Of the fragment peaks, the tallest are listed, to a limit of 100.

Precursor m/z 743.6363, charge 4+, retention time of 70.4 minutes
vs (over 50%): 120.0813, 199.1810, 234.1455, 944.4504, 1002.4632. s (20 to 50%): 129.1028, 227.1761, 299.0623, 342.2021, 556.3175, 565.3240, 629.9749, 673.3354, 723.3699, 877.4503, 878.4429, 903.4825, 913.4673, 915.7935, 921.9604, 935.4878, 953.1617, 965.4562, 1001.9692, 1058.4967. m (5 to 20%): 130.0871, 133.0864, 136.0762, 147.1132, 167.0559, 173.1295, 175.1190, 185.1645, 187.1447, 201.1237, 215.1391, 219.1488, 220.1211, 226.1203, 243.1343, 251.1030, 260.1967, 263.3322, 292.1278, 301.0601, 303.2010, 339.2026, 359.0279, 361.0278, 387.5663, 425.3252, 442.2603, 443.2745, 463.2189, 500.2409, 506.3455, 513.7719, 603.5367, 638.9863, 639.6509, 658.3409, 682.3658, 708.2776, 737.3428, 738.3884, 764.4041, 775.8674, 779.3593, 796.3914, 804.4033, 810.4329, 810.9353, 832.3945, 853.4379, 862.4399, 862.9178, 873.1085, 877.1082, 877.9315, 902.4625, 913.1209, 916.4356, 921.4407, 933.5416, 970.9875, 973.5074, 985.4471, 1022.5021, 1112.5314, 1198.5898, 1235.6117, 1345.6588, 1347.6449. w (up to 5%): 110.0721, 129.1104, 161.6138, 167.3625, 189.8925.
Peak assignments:
F immonium	120.0813
y1-H2O	129.1028
y1-NH3	130.0871
Y immonium	136.0762
y1	147.1132
a2	199.1810
b2	227.1761
y2	234.1455
b3	342.2021
y8 2+	513.7719
b9-H2O 2+	556.3175
b9 2+	565.3240
y11 2+	673.3354
y13 2+	796.3914
y7-NH3	862.4399
y21 3+	877.1082
y21 3+ 13C	877.4503
y14 2+	877.9315
b14-NH3 2+	878.4429
b7	902.4625
b22 3+	913.1209
y15 2+	921.4407
y23 3+	953.1617
y16 2+	970.9875
y10	1198.5898
y11	1345.6588
Match: IIDQRFEKVSYFVFGDFNFRLDSK selected as M+1
Est. probability: 0.90
Modifications: none; Elemental formula: C140H204N34O38; Protein: Inositol polyphosphate-5-phosphatase A (INPP5A, Q14642); Taxon: Homo sapiens; Precursor neutral mass: 2970.516 Da (M+1 peak); Order not shown by the fragments: Q4-E7, F12-V13, G15-D16, F17-D22

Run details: The sample originates from Homo sapiens. Peptides were produced with trypsin as the protease. Spectra were acquired by HCD fragmentation.